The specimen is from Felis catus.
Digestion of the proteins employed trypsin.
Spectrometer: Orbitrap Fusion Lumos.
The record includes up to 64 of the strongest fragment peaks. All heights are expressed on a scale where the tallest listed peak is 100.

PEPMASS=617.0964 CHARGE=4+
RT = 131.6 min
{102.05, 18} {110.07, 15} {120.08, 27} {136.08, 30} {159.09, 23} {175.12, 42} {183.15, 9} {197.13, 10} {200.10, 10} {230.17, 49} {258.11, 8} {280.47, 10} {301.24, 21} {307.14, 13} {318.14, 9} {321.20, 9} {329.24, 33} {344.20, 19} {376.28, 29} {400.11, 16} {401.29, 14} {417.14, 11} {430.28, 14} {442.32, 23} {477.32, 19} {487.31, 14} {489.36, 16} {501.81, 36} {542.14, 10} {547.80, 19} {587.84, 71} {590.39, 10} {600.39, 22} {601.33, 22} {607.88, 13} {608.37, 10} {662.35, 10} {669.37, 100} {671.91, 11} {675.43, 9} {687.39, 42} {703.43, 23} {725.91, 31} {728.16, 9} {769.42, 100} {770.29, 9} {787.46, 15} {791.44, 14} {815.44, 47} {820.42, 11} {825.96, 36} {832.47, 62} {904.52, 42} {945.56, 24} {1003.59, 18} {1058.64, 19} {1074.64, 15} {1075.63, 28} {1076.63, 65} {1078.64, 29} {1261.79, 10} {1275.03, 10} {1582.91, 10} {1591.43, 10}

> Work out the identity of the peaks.
| m/z | ion |
|---|---|
| 175.12 | y1 |
| 501.81 | y6++ |
| 587.84 | y8++ |
| 669.37 | y9++ |
| 725.91 | y10++ |
| 769.42 | y11++ |
| 825.96 | y12++ |
| 430.28 | b2 |
| 487.31 | b3 |
| 687.39 | b5 |
| 815.44 | b6 |
| 787.46 | a6 |
| 258.11 | GEA internal |
| 600.39 | ELK(+229.16) internal |
| 102.05 | imm. E |
| 136.08 | imm. Y |
| 230.17 | cleaved tag |

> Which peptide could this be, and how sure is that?
(+229.16)-SLGEAQLSLYGDVEELK(+229.16)R, very high

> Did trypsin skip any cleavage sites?
The number of missed sites is 1: after K17.

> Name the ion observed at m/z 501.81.
Ion: y6++. m/z: 501.81. Corresponds to the last 6 residues (VEELKR), charge 2+.

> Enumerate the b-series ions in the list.
b2, b3, b5 and b6.